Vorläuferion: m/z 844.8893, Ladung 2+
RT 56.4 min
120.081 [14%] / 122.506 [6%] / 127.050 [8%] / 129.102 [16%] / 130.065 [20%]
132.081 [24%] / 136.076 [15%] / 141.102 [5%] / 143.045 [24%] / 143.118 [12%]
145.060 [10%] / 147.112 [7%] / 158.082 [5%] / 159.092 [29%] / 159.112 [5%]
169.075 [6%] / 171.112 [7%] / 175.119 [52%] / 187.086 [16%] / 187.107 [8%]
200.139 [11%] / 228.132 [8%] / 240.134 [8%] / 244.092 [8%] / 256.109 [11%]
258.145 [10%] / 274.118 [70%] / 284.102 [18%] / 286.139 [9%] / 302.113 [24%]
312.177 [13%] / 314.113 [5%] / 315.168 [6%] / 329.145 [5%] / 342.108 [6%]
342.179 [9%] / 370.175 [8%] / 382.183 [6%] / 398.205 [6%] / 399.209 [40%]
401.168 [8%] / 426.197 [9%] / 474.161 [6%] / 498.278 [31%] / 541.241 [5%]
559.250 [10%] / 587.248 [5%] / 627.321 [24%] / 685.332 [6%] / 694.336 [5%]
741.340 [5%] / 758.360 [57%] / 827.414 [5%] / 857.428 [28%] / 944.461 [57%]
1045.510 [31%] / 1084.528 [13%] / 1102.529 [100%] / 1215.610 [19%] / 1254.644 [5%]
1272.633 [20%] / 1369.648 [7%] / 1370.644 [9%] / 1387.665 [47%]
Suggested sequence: DWN(deam)GLGTSVMEVSHR
Confidence: 99%
PTMs: deamidation on N3; Monoisotopic mass: 1687.7624 Da; Precursor mass error: +1.0 ppm; Bond coverage: 13 of 14; Measured neutral mass: 1687.764 Da; Residues the ladder does not order: D1-W2
Ions assigned:
* 143.118 = internal-GL-CO
* 159.092 = W immonium
* 159.112 = internal-SV-CO
* 171.112 = internal-GL
* 175.119 = y1
* 187.107 = internal-SV
* 228.132 = internal-GLG
* 274.118 = a2
* 284.102 = b2-H2O
* 286.139 = internal-N(deam)GL
* 302.113 = b2
* 312.177 = y2
* 382.183 = y3-NH3
* 399.209 = y3
* 474.161 = b4
* 498.278 = y4
* 559.250 = a5
* 587.248 = b5
* 627.321 = y5
* 685.332 = y13-H2O²⁺
* 694.336 = y13²⁺
* 741.340 = y6-NH3
* 758.360 = y6
* 857.428 = y7
* 944.461 = y8
* 1045.510 = y9
* 1084.528 = y10-H2O
* 1102.529 = y10
* 1215.610 = y11
* 1272.633 = y12
* 1369.648 = y13-H2O
* 1370.644 = y13-NH3
* 1387.665 = y13

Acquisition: This sample is of Escherichia coli origin. The digest was prepared with trypsin. Tandem mass spectra were obtained on Q Exactive by means of HCD fragmentation.